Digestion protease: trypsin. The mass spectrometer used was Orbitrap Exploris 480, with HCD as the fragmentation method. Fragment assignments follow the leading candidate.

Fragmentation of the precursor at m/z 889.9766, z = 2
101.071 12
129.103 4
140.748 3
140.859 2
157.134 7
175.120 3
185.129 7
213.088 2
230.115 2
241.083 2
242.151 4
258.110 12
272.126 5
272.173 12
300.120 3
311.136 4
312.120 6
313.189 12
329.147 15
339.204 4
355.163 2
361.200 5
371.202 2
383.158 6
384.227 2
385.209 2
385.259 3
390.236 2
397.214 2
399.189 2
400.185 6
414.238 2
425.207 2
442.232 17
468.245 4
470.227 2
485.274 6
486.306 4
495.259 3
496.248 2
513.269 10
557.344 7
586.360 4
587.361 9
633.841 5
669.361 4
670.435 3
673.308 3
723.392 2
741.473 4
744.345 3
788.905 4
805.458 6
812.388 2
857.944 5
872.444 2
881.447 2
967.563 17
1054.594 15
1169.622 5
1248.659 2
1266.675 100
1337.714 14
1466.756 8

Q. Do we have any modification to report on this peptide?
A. None to report.

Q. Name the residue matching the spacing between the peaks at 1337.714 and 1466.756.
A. The difference is 129.042, which corresponds to glutamate (E), residue mass 129.043.

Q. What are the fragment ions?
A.
- y12, 1266.675
- y9, 967.563
- b4, 442.232
- internal QEA, 329.147
- y10, 1054.594
- y13, 1337.714
- internal QE, 258.110
- immonium Q, 101.071
- y2, 272.173
- b3, 313.189
- b5, 513.269
- y14, 1466.756
- y5, 557.344
- b2, 185.129
- a2, 157.134
- a5, 485.274
- y12 2+, 633.841
- y11, 1169.622
- internal LQ, 242.151
- y13 2+, 669.361
- y15-H2O 2+, 788.905
- y4, 486.306
- y7, 741.473
- internal QEA-H2O, 311.136
- y1, 175.120
- y6, 670.435
- b5-H2O, 495.259
- y3, 385.259
- internal PDS, 300.120
- a4, 414.238
- y12-H2O, 1248.659
- internal EALA, 385.209
- b5-NH3, 496.248
- internal PD, 213.088
- b4-NH3, 425.207
- internal QE-CO, 230.115
- b8, 812.388

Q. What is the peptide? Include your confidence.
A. ALQEAPDSPEALATIPR
Certainty: 0.99
Lower-ranked matches: none in contention